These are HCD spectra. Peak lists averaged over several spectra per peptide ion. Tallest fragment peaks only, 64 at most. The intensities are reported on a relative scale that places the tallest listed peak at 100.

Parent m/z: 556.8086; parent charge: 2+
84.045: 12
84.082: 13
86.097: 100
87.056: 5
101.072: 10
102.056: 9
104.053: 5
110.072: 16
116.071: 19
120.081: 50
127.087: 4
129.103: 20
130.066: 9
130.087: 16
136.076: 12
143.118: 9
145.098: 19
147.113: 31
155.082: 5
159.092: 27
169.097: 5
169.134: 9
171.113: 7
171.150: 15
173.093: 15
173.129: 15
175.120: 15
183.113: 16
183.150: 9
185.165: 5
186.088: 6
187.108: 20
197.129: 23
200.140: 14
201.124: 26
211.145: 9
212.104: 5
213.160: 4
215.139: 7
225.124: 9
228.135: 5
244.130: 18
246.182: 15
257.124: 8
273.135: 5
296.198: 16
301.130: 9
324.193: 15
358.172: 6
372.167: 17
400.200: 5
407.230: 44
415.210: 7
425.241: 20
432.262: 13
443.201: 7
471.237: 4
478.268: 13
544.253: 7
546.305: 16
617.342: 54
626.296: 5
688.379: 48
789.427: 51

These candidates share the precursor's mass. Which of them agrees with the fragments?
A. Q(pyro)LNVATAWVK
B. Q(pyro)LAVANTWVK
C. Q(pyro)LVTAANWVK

Which one? C, Q(pyro)LVTAANWVK.

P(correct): 0.99
Fragment matches: 86.10 imm. L/I, 617.34 y5+, 789.43 y7+, 688.38 y6+, 407.23 b4-H2O+, 147.11 y1+, 159.09 imm. W, 201.12 internal-VT, 197.13 a2+, 425.24 b4+, 129.10 y1-H2O+, 145.10 internal-TA-CO, 244.13 internal-TAA, 372.17 internal-ANW, 130.09 y1-NH3+, 183.11 internal-VT-H2O, 546.31 y4+, 296.20 a3+, 173.13 internal-VT-CO, 173.09 internal-TA, 246.18 y2+, 324.19 b3+, 84.08 imm. K-NH3, 432.26 y3+, 478.27 b5-H2O+, 84.05 a1+, 225.12 b2+, 301.13 internal-NW, 257.12 internal-AAN, 443.20 internal-AANW, 358.17 internal-TAAN, 186.09 internal-AN, 155.08 internal-TA-H2O, 400.20 internal-NWV, 87.06 imm. N, 185.17 internal-LV-CO, 273.14 internal-NW-CO, 471.24 internal-ANWV, 213.16 internal-LV